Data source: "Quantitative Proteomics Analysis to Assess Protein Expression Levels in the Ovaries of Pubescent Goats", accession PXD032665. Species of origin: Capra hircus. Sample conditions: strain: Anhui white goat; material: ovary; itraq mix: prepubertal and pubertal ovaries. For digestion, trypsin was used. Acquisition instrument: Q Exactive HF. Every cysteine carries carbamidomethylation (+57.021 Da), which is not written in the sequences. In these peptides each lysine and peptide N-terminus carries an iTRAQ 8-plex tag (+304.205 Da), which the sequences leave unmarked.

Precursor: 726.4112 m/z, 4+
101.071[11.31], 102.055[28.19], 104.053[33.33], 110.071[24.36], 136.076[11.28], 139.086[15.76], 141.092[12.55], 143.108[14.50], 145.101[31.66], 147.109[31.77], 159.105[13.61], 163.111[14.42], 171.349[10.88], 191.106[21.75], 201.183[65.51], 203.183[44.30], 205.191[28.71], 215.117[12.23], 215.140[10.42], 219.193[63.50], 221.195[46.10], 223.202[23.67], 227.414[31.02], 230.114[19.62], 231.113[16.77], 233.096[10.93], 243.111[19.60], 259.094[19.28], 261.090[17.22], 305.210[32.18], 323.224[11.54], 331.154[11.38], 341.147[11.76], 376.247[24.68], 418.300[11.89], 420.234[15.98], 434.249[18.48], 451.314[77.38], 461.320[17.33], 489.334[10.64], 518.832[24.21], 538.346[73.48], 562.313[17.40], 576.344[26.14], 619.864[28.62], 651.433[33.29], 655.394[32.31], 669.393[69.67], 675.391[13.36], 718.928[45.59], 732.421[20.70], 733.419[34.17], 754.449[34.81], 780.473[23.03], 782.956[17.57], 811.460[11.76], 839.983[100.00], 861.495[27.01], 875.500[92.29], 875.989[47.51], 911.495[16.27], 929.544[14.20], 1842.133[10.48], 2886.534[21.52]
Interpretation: AIKN(deam)DSVVAGGGAIEMELSK - secure, 99%
Formula: C105[13C]21H216N31[15N]3O40S
Mass error: -3.2 ppm
Cleavages seen: 17 of 19
From protein: T-complex protein 1 subunit eta (CCT7, A0A8C2XYB5)
Taxon: Capra hircus
Measured neutral mass: 2901.616 Da
Matched peaks: 839.983 [b(12) 2+] | 875.500 [b(13) 2+] | 451.314 [y(1)] | 538.346 [y(2)] | 669.393 [b(7) 2+] | 718.928 [b(8) 2+] | 754.449 [b(9) 2+] | 104.053 [immonium M] | 651.433 [y(3)] | 305.210 [cleaved tag] | 619.864 [b(6) 2+] | 102.055 [immonium E] | 576.344 [b(5) 2+] | 376.247 [b(1)] | 518.832 [b(4) 2+] | 780.473 [y(4)] | 782.956 [b(10) 2+] | 461.320 [b(3) 2+] | 261.090 [int(EM)] | 811.460 [b(11) 2+] | 233.096 [int(EM-CO)] | 489.334 [b(2)]